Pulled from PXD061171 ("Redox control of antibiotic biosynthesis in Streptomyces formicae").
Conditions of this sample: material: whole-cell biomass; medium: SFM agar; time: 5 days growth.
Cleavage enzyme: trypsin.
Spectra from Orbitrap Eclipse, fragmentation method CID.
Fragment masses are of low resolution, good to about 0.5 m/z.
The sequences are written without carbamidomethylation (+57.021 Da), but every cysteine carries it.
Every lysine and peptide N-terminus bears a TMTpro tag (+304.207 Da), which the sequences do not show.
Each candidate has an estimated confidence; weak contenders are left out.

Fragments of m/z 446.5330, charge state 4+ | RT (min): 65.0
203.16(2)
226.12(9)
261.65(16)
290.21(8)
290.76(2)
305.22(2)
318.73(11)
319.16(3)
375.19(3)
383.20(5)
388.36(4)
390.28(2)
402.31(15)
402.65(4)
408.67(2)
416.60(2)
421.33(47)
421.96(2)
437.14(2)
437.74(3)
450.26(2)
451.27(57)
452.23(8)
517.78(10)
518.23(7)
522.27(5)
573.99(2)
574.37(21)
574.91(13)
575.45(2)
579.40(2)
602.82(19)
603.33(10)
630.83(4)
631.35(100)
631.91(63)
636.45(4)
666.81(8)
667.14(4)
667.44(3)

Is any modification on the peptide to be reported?
Nope.

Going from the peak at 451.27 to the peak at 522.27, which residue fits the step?
That is a gap of 71.00, so it matches alanine (A) (residue mass 71.04).

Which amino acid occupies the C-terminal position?
Lysine (K).

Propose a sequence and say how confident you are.
RPYTVILGGAK
Chance of being right: 0.99

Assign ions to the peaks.
631.35: b9^2
451.27: y1
574.37: b7^2
602.82: b8^2
261.65: y2^2
318.73: y4^2
517.78: b6^2
226.12: y1^2
290.21: y3^2
452.23: y1 isotope
666.81: b10^2
522.27: y2
636.45: y4
375.19: y5^2
579.40: y3

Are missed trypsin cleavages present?
No site was missed.

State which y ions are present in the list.
y1, y2, y3, y4 and y5.

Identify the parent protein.
Phosphoglycerate kinase (pgk, A0A291Q5S5), residues 192 to 202.

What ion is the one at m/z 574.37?
The peak at m/z 574.37 is b7^2: the first 7 residues (RPYTVIL), charge 2+.